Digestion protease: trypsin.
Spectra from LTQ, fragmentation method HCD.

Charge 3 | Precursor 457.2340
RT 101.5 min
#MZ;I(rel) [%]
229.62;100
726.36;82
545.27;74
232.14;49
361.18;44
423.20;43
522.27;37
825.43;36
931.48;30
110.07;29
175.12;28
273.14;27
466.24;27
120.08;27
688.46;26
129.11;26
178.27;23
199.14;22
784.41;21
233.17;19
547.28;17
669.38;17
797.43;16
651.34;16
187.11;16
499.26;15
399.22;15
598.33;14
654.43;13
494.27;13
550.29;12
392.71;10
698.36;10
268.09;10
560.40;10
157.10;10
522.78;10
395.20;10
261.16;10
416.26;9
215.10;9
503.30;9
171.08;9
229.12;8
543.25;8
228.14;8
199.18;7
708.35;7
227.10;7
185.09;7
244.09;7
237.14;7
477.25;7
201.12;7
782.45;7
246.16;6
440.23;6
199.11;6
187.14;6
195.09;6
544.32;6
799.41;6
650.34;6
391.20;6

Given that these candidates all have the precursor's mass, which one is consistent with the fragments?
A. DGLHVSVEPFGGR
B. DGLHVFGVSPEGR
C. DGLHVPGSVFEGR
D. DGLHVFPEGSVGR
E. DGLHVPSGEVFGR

It is B, DGLHVFGVSPEGR. For the b and y ions, the match counts are 4 for A, 10 for B, 5 for C, 4 for D and 4 for E.

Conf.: 99%
Marked peaks:
110.07: immonium H
120.08: immonium F
157.10: int GV
175.12: y1
185.09: int SP
187.11: int VS
199.11: int PE-CO
227.10: int PE
229.62: y4 2+
232.14: y2
237.14: int HV
273.14: y5 2+
361.18: y3
395.20: a4
423.20: b4
440.23: y4-H2O
494.27: a5
522.27: b5
545.27: y5
698.36: a7
708.35: b7-H2O
726.36: b7
797.43: a8
825.43: b8
Likely interfering peptide: VDLIFGSHSQLR (3+), giving b2 215.10, y3 416.26, y4 503.30, y7 784.41, y8 931.48